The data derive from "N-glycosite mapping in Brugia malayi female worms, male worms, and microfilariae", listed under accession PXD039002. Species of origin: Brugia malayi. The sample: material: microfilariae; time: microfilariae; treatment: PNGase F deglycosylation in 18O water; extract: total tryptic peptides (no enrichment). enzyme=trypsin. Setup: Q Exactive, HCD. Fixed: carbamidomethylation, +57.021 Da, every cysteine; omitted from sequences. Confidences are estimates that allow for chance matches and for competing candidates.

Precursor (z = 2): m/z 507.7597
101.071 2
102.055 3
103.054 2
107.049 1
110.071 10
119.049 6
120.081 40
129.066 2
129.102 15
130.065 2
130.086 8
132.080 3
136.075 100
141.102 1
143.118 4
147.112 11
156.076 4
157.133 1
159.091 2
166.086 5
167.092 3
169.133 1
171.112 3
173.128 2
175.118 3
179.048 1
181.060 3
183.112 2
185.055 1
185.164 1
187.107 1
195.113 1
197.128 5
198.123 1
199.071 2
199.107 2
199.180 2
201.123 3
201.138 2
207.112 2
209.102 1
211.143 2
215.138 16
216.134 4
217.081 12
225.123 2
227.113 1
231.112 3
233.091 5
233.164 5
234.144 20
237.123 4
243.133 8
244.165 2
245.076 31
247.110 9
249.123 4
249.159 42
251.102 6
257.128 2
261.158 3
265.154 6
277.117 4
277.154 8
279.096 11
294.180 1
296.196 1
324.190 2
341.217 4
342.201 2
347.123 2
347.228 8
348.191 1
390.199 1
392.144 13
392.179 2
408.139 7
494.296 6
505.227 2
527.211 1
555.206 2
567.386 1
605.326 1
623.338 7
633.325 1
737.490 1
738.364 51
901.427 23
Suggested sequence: LYDEFLSK
Match probability: 0.99
Modified residues: none
Theoretical neutral mass: 1013.5070 Da
Bonds covered: 7 of 7
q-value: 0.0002
Source protein: cAMP-dependent protein kinase regulatory subunit (Bma-kin-2, A0A0H5SCR0)
Location: 251-258
Species: Brugia malayi
Residues whose order the peaks leave open: none
Assigned peaks: 136.075 [imm Y] | 738.364 [y6] | 249.159 [a2] | 120.081 [imm F] | 245.076 [int(DE)] | 901.427 [y7] | 234.144 [y2] | 129.102 [y1-H2O] | 392.144 [int(DEF)] | 217.081 [int(DE-CO)] | 279.096 [int(YD)] | 147.112 [y1] | 347.228 [y3] | 277.154 [b2] | 130.086 [y1-NH3] | 408.139 [int(YDE)] | 623.338 [y5] | 494.296 [y4] | 251.102 [int(YD-CO)] | 233.164 [int(FL-CO)] | 216.134 [y2-H2O] | 277.117 [int(EF)] | 249.123 [int(EF-CO)] | 102.055 [imm E] | 201.123 [int(LS)] | 261.158 [int(FL)] | 173.128 [int(LS-CO)] | 505.227 [int(DEFL)] | 555.206 [int(YDEF)] | 392.179 [b3] | 183.112 [int(LS-H2O)] | 390.199 [int(EFL)] | 605.326 [y5-H2O] | 348.191 [int(FLS)]